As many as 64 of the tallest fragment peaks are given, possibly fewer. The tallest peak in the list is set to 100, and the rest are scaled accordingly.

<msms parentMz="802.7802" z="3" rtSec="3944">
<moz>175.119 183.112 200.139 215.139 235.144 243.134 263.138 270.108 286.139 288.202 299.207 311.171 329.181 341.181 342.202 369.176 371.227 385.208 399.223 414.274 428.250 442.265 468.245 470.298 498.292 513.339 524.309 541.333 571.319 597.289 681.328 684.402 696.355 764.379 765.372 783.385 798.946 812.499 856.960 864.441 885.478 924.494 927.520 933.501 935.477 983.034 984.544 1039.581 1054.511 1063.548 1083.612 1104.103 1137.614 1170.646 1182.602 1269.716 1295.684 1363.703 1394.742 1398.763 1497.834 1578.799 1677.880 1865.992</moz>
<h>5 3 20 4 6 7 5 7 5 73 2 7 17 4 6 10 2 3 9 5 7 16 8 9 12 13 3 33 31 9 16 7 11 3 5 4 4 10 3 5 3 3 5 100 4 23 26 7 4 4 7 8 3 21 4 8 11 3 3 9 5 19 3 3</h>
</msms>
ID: AKEIVPGDVVEVSVGDKIPADIR, probability 0.99
PTMs: none
Theoretical neutral mass: 2405.3166 Da
Error: +0.9 ppm
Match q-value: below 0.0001
Protein: Calcium-transporting ATPase (100113791, A0A7M7T782)
Precursor neutral mass: 2405.319 Da
Identified fragments:
m/z 175.119: y1
m/z 183.112: b2-NH3
m/z 200.139: b2
m/z 215.139: int(EI-CO)
m/z 243.134: int(EI)
m/z 270.108: int(PGD)
m/z 288.202: y2
m/z 311.171: b3-H2O
m/z 329.181: b3
m/z 342.202: int(EIV)
m/z 369.176: int(VPGD)
m/z 371.227: int(KEI)
m/z 442.265: b4
m/z 468.245: int(PGDVV)
m/z 470.298: int(KEIV)
m/z 513.339: a5
m/z 524.309: b5-NH3
m/z 541.333: b5
m/z 571.319: y5
m/z 597.289: int(PGDVVE)
m/z 684.402: y6
m/z 798.946: y15++
m/z 812.499: y7
m/z 924.494: y18-H2O++
m/z 927.520: y8
m/z 933.501: y18++
m/z 983.034: y19++
m/z 984.544: y9
m/z 1039.581: y20++
m/z 1083.612: y10
m/z 1104.103: y21++
m/z 1137.614: b11
m/z 1170.646: y11
m/z 1269.716: y12
m/z 1398.763: y13
m/z 1497.834: y14
m/z 1865.992: y18

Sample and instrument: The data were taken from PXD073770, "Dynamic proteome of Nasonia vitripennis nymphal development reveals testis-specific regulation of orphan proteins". The sample was prepared from Nasonia vitripennis. The protein sample was treated with trypsin for digestion. Instrument of acquisition: Q Exactive HF.